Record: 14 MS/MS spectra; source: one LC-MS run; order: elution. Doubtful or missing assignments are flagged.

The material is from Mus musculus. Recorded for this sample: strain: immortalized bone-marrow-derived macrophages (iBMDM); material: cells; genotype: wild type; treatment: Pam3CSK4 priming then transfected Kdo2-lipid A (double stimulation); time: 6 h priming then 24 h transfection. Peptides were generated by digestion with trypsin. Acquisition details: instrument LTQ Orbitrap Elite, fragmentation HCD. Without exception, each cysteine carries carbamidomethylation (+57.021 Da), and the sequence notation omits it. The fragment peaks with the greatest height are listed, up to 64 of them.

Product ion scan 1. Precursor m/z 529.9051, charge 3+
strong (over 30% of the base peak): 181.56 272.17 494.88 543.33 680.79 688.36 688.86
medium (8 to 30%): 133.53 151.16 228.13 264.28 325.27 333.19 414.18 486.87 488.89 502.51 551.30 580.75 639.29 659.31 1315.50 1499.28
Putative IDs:
1) LNEAAVGNCAEHM[+15.9949]R 0.60
Identified fragments: [(228.13, "b2"), (580.75, "y10^2"), (680.79, "y12^2")]

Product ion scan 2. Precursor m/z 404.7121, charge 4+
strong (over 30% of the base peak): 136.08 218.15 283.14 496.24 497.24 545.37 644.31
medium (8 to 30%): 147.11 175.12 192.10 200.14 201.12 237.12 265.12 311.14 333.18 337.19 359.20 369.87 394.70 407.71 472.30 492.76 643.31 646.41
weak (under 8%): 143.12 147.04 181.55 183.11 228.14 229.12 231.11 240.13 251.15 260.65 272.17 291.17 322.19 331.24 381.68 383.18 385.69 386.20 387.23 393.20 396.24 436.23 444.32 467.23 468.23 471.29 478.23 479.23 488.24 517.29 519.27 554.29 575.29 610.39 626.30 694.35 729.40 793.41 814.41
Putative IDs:
1) LHSEVEKPLM[+15.9949]NFR 0.90
Residues the ladder does not order: L1-H2, S3-E4, V5-K7, P8-L9
Identified fragments: [(175.12, "y1"), (251.15, "b2"), (322.19, "y2"), (436.23, "y3"), (467.23, "b4"), (517.29, "b9^2"), (729.40, "y6-CH4SO"), (793.41, "y6")]

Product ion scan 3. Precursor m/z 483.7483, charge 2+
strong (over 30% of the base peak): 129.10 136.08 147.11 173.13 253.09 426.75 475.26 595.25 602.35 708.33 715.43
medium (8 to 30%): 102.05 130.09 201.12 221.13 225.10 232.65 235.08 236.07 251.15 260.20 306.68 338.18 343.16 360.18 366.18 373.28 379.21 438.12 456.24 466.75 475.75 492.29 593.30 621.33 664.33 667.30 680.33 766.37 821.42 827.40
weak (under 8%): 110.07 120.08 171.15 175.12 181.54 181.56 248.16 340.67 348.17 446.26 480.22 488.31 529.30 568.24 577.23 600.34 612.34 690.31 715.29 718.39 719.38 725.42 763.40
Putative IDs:
1) TVVVDDYR 0.90
Residues the ladder does not order: T1-V2
Identified fragments: [(136.08, "Imm-Y"), (173.13, "a2"), (175.12, "y1"), (201.12, "b2"), (338.18, "y2"), (568.24, "y4"), (667.30, "y5"), (766.37, "y6")]
Another precursor seems to contribute: DHINDIIK (2+, m/z 484.26): y1 147.11, b2 253.09, y2 260.20, b3 366.18, y3 373.28, b4 480.22, b5 595.25, y5 602.35, b6 708.33, y6 715.43, b7 821.42

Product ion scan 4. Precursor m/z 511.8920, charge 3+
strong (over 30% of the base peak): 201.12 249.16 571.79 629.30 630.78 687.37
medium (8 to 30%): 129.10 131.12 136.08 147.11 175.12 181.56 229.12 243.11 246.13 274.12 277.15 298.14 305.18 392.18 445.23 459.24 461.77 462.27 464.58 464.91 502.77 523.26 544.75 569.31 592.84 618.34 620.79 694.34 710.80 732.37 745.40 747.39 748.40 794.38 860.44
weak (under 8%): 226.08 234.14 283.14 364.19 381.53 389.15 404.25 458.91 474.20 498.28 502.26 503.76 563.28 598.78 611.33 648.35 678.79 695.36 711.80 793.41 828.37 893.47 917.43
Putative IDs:
1) LCGDLM[+15.9949]NCLHER 0.90
Residues the ladder does not order: G3-D4, L5-M6, N7-E11
Identified fragments: [(175.12, "y1"), (246.13, "a2"), (274.12, "b2"), (474.20, "y11^3"), (544.75, "y8^2"), (598.78, "y10-CH4SO^2"), (630.78, "y10^2"), (678.79, "y11-CH4SO^2"), (710.80, "y11^2"), (828.37, "y6")]
Another precursor seems to contribute: LYDPGQQYASHVR (3+, m/z 511.92): b2 277.15, b3 392.18, y4 498.28, y5 569.31, y6 732.37, y7 860.44

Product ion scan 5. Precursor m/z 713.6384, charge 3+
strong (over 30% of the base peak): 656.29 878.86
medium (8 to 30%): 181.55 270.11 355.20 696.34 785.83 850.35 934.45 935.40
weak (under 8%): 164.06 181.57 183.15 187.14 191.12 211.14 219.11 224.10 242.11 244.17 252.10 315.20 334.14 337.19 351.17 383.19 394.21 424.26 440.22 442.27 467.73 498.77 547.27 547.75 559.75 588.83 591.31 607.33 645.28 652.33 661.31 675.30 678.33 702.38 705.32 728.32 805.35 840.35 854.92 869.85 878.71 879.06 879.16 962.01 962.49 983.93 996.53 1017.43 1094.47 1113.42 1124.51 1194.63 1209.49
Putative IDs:
1) DGPLGEDSERYDEEEEAAK 0.90
Residues the ladder does not order: S8-D12, E15-K19
Identified fragments: [(183.15, "PL-CO internal"), (211.14, "PL internal"), (242.11, "a3"), (252.10, "b3-H2O"), (270.11, "b3"), (355.20, "a4"), (383.19, "b4"), (440.22, "b5"), (547.27, "y5"), (656.29, "y17^3"), (675.30, "y18^3"), (728.32, "y12^2"), (785.83, "y13^2"), (805.35, "y7"), (850.35, "y14^2"), (869.85, "y15-H2O^2"), (878.86, "y15^2"), (935.40, "y16^2"), (983.93, "y17^2")]
Another precursor seems to contribute: AFDCPETEYPAK (2+, m/z 714.31): b2 219.11, y3 315.20, b3 334.14, y8 934.45, b9 1113.42

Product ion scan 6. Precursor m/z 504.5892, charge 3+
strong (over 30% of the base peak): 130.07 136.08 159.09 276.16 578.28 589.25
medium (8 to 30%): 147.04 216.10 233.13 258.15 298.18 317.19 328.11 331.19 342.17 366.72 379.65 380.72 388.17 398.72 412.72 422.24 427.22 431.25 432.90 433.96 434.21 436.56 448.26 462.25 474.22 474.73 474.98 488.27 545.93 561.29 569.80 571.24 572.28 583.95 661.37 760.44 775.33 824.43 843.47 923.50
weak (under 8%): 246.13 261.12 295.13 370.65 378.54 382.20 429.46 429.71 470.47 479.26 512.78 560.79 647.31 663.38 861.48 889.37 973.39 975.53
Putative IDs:
1) EKVAMEYLQSASR 0.80
Identified fragments: [(136.08, "Imm-Y"), (258.15, "b2"), (331.19, "y6^2"), (412.72, "y7^2"), (578.28, "y10^2"), (661.37, "y6"), (824.43, "y7")]

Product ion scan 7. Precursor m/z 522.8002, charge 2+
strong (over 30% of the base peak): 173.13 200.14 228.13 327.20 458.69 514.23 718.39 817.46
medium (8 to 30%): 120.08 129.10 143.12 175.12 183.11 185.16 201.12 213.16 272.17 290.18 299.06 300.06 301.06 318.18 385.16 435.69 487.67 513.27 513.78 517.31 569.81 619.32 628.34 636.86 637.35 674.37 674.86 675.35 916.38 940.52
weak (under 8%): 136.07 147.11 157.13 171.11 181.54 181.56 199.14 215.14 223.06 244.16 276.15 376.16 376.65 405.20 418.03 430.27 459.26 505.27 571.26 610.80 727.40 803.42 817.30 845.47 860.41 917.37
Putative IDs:
1) NLVVTIEEK 0.98
Residues the ladder does not order: N1-L2, T5-I6
Identified fragments: [(129.10, "y1-H2O"), (147.11, "y1"), (200.14, "a2"), (228.13, "b2"), (276.15, "y2"), (327.20, "b3"), (405.20, "y3"), (619.32, "y5"), (718.39, "y6"), (817.46, "y7")]

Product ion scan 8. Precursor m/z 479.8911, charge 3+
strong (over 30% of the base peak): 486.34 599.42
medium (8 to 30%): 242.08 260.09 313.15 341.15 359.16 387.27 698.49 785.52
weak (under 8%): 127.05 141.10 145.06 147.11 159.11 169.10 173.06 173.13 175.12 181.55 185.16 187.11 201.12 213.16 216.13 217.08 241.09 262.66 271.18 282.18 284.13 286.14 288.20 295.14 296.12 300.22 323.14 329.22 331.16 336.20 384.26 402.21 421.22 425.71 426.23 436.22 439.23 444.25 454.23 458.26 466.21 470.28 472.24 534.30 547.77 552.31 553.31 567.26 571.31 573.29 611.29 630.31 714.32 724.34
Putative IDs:
1) TDWHLAFTGM[+15.9949]SR 0.90
Residues the ladder does not order: T1-D2, W3-A6, G9-S11
Identified fragments: [(175.12, "y1"), (217.08, "b2"), (284.13, "y5^2"), (402.21, "y4-CH4SO"), (466.21, "y4"), (567.26, "y5"), (611.29, "y10^2"), (714.32, "y6"), (724.34, "b6")]

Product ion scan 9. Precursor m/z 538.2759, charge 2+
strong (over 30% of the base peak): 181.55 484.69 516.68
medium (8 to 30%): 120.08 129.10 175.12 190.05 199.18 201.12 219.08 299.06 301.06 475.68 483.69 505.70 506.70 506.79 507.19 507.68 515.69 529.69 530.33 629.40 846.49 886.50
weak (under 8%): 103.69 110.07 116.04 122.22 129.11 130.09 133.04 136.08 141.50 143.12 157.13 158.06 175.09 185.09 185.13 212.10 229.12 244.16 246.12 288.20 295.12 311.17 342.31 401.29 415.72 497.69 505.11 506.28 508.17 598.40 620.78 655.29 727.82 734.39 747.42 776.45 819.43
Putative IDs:
1) [+42.0106]-M[+15.9949]EQVEILR 0.90
Residues the ladder does not order: E2-Q3
Identified fragments: [(175.12, "y1"), (190.05, "b1"), (288.20, "y2"), (401.29, "y3"), (506.28, "precursor-CH4SO^2"), (530.33, "y4"), (629.40, "y5"), (886.50, "y7")]

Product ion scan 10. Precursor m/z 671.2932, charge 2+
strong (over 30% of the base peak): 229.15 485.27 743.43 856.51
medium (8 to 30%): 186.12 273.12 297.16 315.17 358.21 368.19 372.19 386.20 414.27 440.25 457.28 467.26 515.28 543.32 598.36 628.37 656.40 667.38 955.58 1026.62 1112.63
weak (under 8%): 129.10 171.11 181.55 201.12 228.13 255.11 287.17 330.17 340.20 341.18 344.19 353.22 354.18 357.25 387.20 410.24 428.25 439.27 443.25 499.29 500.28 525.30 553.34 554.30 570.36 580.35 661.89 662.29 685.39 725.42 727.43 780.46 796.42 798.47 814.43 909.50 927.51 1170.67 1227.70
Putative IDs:
1) QM[+15.9949]EDFLDNWK 0.60
Identified fragments: [(129.10, "y1-H2O"), (662.29, "precursor-H2O^2")]
Another precursor seems to contribute: LGGSAVISLEGKPL (2+, m/z 670.89): b2 171.11, b3 228.13, y2 229.15, b4 315.17, y3 357.25, b5 386.20, y4 414.27, b6 485.27, y5 543.32, b7 598.36, y6 656.40, b8 685.39, y7 743.43, b9 798.47, y8 856.51, b10 927.51, y9 955.58, y10 1026.62, b12 1112.63, y12 1170.67, y13 1227.70

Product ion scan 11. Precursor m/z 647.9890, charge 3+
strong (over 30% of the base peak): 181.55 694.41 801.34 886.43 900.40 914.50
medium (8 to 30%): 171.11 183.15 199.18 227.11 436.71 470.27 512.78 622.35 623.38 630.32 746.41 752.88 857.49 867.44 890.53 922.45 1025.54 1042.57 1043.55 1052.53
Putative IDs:
1) VACFHDAVQGYASLLYK 0.90
Residues the ladder does not order: V1-A2, C3-A7, S13-K17
Identified fragments: [(171.11, "b2"), (512.78, "y9-H2O^2"), (623.38, "y5"), (694.41, "y6"), (801.34, "b7"), (857.49, "y7"), (886.43, "y15^2"), (900.40, "b8"), (914.50, "y8"), (1025.54, "y9-NH3"), (1042.57, "y9")]

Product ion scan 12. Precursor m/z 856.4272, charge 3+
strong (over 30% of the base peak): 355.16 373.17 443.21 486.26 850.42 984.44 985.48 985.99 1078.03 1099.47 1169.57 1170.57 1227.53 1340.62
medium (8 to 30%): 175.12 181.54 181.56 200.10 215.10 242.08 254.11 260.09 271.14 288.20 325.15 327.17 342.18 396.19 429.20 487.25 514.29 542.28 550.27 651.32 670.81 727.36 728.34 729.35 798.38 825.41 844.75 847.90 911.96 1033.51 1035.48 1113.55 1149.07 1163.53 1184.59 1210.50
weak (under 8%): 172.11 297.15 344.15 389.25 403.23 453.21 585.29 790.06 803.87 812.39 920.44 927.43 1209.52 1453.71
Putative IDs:
1) QAAAAGQFLSNVQFTHAFSSDLTR 0.90
Residues the ladder does not order: Q1-A2, G6-Q7, L9-T15, H16-A17, F18-D21, L22-T23
Identified fragments: [(172.11, "a2"), (175.12, "y1"), (200.10, "b2"), (254.11, "b3-NH3"), (271.14, "b3"), (325.15, "b4-NH3"), (342.18, "b4"), (389.25, "y3"), (396.19, "b5-NH3"), (453.21, "b6-NH3"), (487.25, "y4-NH3"), (727.36, "b8-H2O"), (728.34, "b8-NH3"), (790.06, "y22^3"), (825.41, "y7"), (850.42, "precursor-H2O^3"), (911.96, "y16^2"), (985.48, "y17^2"), (1033.51, "y9"), (1078.03, "y19^2"), (1113.55, "y20^2"), (1149.07, "y21^2"), (1184.59, "y22^2")]

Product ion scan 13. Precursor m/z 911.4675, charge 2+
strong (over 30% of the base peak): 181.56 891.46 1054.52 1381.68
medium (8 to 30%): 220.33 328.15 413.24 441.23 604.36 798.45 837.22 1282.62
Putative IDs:
1) TPEIVDLYSNFPIGEK 0.90
Residues the ladder does not order: T1-E3, D6-L7, S9-K16
Identified fragments: [(328.15, "b3"), (413.24, "a4"), (441.23, "b4"), (891.46, "y8"), (1054.52, "y9"), (1282.62, "y11"), (1381.68, "y12")]

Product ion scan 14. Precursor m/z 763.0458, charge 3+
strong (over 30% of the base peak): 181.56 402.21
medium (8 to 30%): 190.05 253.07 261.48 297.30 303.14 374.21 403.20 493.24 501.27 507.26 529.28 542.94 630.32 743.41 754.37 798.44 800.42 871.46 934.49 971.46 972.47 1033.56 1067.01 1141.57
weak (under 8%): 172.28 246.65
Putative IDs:
1) [+42.0106]-M[+15.9949]LVVGSELQSDAQQLSAEAPR 0.90
Residues the ladder does not order: G5-Q13, S16-R21
Identified fragments: [(190.05, "b1"), (303.14, "b2"), (374.21, "a3"), (402.21, "b3"), (501.27, "b4"), (630.32, "y6"), (743.41, "y7"), (871.46, "y8")]